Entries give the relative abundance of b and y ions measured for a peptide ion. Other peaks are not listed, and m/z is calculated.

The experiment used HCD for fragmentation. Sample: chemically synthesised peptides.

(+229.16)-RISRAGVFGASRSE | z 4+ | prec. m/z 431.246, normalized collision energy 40
980.480[2] "y10", 753.353[20] "y7", 668.852[3] "y13++", 666.391[4] "b11++", 622.875[7] "b10++", 612.310[3] "y12++", 606.284[100] "y6", 587.356[27] "b9++", 558.846[6] "b8++", 549.263[29] "y5",
485.311[11] "b7++", 478.226[47] "y4", 444.596[7] "b11+++", 435.777[21] "b6++", 415.586[7] "b10+++", 407.266[3] "b5++", 391.907[16] "b9+++", 391.194[5] "y3", 386.271[2] "b1", 372.900[9] "b8+++",
371.748[2] "b4++", 323.877[5] "b7+++", 290.854[15] "b6+++", 271.847[2] "b5+++", 248.168[10] "b4+++", 235.092[11] "y2", 193.639[11] "b1++", 148.060[11] "y1"

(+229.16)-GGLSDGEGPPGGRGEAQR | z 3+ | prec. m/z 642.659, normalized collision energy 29
902.442[27] "b8", 876.429[24] "b17++", 845.420[43] "b7", 820.393[3] "y17++", 812.400[4] "b16++", 791.882[2] "y16++", 776.881[18] "b15++", 735.340[4] "y15++", 716.378[9] "b6", 691.824[2] "y14++",
683.849[4] "b13++", 659.356[56] "b5", 634.311[100] "y13++", 560.279[5] "y5", 544.329[4] "b4", 541.279[97] "y11++", 512.768[8] "y10++", 457.297[7] "b3", 374.215[13] "y3", 358.694[2] "y6++",
344.213[2] "b2", 287.192[2] "b1", 175.119[20] "y1"

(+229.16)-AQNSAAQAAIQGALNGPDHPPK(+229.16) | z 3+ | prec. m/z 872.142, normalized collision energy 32
1155.632[29] "b10", 1090.584[14] "y8", 1042.548[29] "b9", 1023.022[14] "b19++", 976.541[14] "y7", 971.511[14] "b8", 919.520[14] "y6", 900.474[14] "b7", 772.415[14] "b6", 701.378[14] "b5",
666.367[14] "y11++", 602.338[14] "y9++", 570.381[100] "y3", 545.796[14] "y8++", 488.774[29] "y7++", 473.328[29] "y2", 376.276[57] "y1"